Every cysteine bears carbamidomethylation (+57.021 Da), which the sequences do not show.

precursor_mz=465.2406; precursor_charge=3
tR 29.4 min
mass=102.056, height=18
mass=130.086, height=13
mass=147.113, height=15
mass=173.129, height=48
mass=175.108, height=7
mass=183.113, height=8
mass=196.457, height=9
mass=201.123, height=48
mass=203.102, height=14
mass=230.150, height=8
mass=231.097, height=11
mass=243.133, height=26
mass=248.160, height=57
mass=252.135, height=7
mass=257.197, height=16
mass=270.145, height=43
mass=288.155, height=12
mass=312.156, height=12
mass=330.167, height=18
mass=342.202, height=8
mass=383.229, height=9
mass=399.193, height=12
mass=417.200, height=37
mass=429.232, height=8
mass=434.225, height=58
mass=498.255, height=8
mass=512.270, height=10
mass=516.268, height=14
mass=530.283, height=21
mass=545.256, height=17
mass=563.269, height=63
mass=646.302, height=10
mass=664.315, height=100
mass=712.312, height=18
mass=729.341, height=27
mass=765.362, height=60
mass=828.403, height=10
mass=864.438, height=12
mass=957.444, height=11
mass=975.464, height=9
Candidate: ISSLEVTTEGETK, 0.99
Calculated monoisotopic mass: 1392.6984 Da
Precursor mass error: +1.1 ppm
Bonds covered: 9 of 12
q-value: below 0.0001
Protein's organism: Sordaria macrospora
Residues whose order the peaks leave open: I1-S2, L4-E5, G10-E11
Interpreted peaks:
* 664.315 = y6
* 563.269 = y5
* 765.362 = y7
* 434.225 = y4
* 248.160 = y2
* 173.129 = a2
* 201.123 = b2
* 270.145 = b3-H2O
* 417.200 = y4-NH3
* 243.133 = internal LE
* 530.283 = b5
* 330.167 = internal SLE
* 102.056 = imm. E
* 545.256 = y5-H2O
* 147.113 = y1
* 203.102 = internal TT
* 130.086 = y1-NH3
* 864.438 = y8
* 312.156 = internal SLE-H2O
* 288.155 = b3
* 231.097 = internal TE
* 512.270 = b5-H2O
* 646.302 = y6-H2O
* 975.464 = y9-H2O
* 383.229 = b4-H2O
* 230.150 = y2-H2O
* 429.232 = internal SLEV
* 342.202 = internal LEV
* 183.113 = b2-H2O
* 175.108 = internal TT-CO

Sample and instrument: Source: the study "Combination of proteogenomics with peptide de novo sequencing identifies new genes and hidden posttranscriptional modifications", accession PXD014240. The sample material stems from Sordaria macrospora. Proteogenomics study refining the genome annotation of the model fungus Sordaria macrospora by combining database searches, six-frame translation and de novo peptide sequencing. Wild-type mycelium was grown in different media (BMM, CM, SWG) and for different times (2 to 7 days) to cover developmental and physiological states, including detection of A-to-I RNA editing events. Conditions of this sample: strain: R19027 (wild type); genotype: wild type; genome: PRJNA391581; material: mycelium; time: 7 days; medium: BMM liquid medium; method: trypsin digestion, pH 8. The protease used was trypsin.